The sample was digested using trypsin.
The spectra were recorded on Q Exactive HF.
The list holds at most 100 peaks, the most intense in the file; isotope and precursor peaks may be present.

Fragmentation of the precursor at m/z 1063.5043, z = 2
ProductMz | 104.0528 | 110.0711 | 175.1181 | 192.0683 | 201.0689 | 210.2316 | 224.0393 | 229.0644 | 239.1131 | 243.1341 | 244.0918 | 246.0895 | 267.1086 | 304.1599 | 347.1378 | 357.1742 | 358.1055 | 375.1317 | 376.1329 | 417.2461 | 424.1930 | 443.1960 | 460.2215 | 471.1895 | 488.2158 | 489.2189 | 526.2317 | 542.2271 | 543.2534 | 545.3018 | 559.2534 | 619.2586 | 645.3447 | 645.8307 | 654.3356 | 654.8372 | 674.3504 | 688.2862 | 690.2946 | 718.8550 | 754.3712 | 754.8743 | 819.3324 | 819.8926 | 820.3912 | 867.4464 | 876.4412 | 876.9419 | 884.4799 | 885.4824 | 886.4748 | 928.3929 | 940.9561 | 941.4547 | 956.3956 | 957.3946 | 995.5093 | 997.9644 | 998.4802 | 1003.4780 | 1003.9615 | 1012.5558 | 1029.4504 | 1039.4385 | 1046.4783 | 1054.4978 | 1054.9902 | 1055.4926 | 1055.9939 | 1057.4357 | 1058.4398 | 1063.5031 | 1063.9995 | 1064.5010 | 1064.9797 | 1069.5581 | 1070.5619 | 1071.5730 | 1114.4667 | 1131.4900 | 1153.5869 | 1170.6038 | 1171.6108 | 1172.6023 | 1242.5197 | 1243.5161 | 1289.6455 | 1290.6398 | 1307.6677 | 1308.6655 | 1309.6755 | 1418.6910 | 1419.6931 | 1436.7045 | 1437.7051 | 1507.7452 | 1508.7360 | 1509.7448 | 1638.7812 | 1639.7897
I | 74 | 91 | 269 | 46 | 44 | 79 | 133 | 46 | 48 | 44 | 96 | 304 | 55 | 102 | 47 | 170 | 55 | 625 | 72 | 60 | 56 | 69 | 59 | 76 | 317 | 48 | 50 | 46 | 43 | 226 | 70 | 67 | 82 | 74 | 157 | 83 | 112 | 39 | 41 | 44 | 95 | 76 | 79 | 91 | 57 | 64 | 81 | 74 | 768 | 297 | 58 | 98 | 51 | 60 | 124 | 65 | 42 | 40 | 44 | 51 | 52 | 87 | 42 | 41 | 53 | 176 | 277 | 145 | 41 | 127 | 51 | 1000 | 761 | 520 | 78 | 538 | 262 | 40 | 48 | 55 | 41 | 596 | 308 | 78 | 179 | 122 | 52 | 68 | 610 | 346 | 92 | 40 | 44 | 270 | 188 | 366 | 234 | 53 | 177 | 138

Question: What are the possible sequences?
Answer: MNELMAEHTGQPLEQIER
How sure: near certain
Other contenders: none

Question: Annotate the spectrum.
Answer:
ion	m/z
imm. M	104.0528
imm. H	110.0711
y1	175.1181
b2-17	229.0644
internal-HT	239.1131
internal-EL	243.1341
internal-NE	244.0918
b2	246.0895
internal-EH	267.1086
y2	304.1599
a3	347.1378
internal-NEL	357.1742
b3-17	358.1055
b3	375.1317
b3 M+1	376.1329
y3	417.2461
internal-HTGQ	424.1930
a4	460.2215
b4-17	471.1895
b4	488.2158
b4 M+1	489.2189
y4	545.3018
b5	619.2586
y11-17^2+	645.8307
y11^2+	654.3356
y11^2+ M+1	654.8372
y5	674.3504
b6	690.2946
y12^2+	718.8550
y13^2+	754.3712
y13^2+ M+1	754.8743
b7	819.3324
y14^2+	819.8926
y14^2+ M+1	820.3912
y7-17	867.4464
y15^2+	876.4412
y15^2+ M+1	876.9419
y7	884.4799
y7 M+1	885.4824
a8	928.3929
y16^2+	940.9561
y16^2+ M+1	941.4547
b8	956.3956
b8 M+1	957.3946
y8-17	995.5093
y17^2+	997.9644
a9	1029.4504
b9-18	1039.4385
precursor-18^2+	1054.4978
precursor-17^2+	1054.9902
precursor-17^2+ M+1	1055.4926
precursor-17^2+ M+2	1055.9939
b9	1057.4357
b9 M+1	1058.4398
precursor^2+	1063.5031
precursor^2+ M+1	1063.9995
precursor^2+ M+2	1064.5010
y9	1069.5581
y9 M+1	1070.5619
y9 M+2	1071.5730
b10	1114.4667
y10-17	1153.5869
y10	1170.6038
y10 M+1	1171.6108
b11	1242.5197
b11 M+1	1243.5161
y11-18	1289.6455
y11-17	1290.6398
y11	1307.6677
y11 M+1	1308.6655
y11 M+2	1309.6755
y12-18	1418.6910
y12-17	1419.6931
y12	1436.7045
y12 M+1	1437.7051
y13	1507.7452
y13 M+1	1508.7360
y13 M+2	1509.7448
y14	1638.7812
y14 M+1	1639.7897

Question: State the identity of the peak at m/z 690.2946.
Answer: m/z 690.2946 is due to b6, that is, the first 6 residues (MNELMA), charge 1+.

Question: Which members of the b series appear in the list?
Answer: b2, b3, b4, b5, b6, b7, b8, b9, b10 and b11.

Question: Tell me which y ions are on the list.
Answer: y1, y2, y3, y4, y5, y7, y9, y10, y11, y12, y13, y14, y15, y16 and y17.

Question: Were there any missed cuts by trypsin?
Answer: Missed sites: 0.